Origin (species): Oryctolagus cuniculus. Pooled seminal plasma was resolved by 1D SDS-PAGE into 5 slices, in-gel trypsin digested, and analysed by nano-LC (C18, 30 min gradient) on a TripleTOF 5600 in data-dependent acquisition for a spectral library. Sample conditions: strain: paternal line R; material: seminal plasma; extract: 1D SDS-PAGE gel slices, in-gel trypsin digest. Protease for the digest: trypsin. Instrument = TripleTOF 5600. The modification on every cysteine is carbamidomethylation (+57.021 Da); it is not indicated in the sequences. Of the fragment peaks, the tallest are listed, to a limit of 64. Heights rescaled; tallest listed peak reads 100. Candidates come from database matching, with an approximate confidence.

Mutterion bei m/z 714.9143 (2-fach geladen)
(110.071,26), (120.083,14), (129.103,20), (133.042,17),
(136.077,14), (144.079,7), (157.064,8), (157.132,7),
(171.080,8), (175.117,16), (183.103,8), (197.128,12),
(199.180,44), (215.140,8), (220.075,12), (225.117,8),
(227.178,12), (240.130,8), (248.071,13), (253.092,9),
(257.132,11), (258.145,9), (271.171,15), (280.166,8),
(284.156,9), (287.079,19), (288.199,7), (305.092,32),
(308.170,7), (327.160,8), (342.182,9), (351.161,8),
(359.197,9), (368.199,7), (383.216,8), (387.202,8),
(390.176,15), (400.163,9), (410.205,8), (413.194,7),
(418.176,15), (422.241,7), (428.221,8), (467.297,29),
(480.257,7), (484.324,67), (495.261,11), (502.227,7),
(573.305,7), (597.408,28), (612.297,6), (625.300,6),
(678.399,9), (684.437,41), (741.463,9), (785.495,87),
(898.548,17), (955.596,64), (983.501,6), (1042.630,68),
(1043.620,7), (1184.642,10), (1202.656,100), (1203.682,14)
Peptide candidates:
1. LICSGLTSIPVIR [99%]
Mods: only the fixed ones; Theoretical neutral mass: 1427.8170 Da; Mass error: -2.1 ppm; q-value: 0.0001; Measured neutral mass: 1427.814 Da; Residues whose order the peaks leave open: G5-L6, P10-V11
Fragment matches:
175.117,y1
288.199,y2
484.324,y4
597.408,y5
684.437,y6
785.495,y7
955.596,y9
1042.630,y10
1202.656,y11
227.178,b2
387.202,b3
271.171,y2-NH3
467.297,y4-NH3
1184.642,y11-H2O
199.180,a2
197.128,internal PV
215.140,internal LT
220.075,internal CS-CO
248.071,internal CS
258.145,internal SGL
287.079,internal CSG-H2O
305.092,internal CSG
418.176,internal ICSG
133.042,immonium C(cam)